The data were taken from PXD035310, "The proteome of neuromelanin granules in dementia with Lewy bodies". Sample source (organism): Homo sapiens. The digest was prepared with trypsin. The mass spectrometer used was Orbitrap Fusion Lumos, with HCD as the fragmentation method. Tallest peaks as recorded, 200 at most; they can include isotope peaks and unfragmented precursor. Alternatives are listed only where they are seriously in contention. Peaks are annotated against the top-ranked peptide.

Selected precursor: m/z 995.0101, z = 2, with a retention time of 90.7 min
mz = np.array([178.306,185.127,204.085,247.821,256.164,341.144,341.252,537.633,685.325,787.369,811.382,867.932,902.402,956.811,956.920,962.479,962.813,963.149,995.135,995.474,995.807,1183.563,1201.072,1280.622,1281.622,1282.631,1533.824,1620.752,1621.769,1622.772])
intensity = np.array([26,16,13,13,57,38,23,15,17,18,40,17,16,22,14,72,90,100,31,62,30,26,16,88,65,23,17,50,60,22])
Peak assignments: no assignments
Interpretation: unassigned
Measured neutral mass: 1988.006 Da